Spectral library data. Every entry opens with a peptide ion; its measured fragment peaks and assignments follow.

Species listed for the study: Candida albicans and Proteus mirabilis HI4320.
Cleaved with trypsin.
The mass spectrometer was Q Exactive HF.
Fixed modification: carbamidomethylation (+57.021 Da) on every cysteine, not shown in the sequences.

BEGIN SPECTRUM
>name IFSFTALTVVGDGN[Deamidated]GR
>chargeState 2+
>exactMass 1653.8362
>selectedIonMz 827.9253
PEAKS
1. (120.081 79) imm. F
2. (129.103 6)
3. (158.092 7) y1-NH3
4. (173.093 9) TA internal
5. (173.129 6) TV-CO internal
6. (175.119 21) y1
7. (183.113 4) TV-H2O internal
8. (187.144 5) LT-CO internal
9. (201.124 6) TV internal
10. (207.113 20) FS-CO internal
11. (215.114 5) y2-NH3
12. (215.139 8) LT internal
13. (231.114 9) FT-H2O internal
14. (232.141 100) y2
15. (233.165 56) a2
16. (235.108 20) FS internal
17. (249.124 5) FT internal
18. (261.160 33) b2
19. (268.167 8) TAL-H2O internal
20. (286.177 7) TAL internal
21. (296.196 6)
22. (302.149 7) FTA-H2O internal
23. (318.145 26) SFT-H2O internal
24. (320.162 4) FTA internal
25. (330.182 23) b3-H2O
26. (336.156 12) SFT internal
27. (348.192 16) b3
28. (364.165 8)
29. (369.214 6)
30. (371.172 10)
31. (389.182 31)
32. (403.204 18)
33. (404.189 80) y4
34. (407.193 8) SFTA internal
35. (431.231 4)
36. (465.212 9)
37. (468.283 4)
38. (484.252 5)
39. (502.186 5) y5-NH3
40. (502.267 13)
41. (518.236 6)
42. (519.218 8) y5
43. (520.278 6)
44. (536.250 6)
45. (559.211 7) y6-NH3
46. (575.254 6)
47. (576.238 33) y6
48. (649.335 5) b6-H2O
49. (658.279 5) y7-NH3
50. (674.321 7)
51. (675.306 41) y7
52. (704.393 5)
53. (773.389 5)
54. (774.375 28) y8
55. (874.439 7)
56. (875.423 59) y9
57. (970.491 4) y10-H2O
58. (988.508 39) y10
59. (1058.553 5)
60. (1059.545 29) y11
61. (1159.601 4)
62. (1160.590 25) y12
63. (1307.661 7) y13
64. (1394.692 22) y14
END SPECTRUM
Assignment confidence: 99%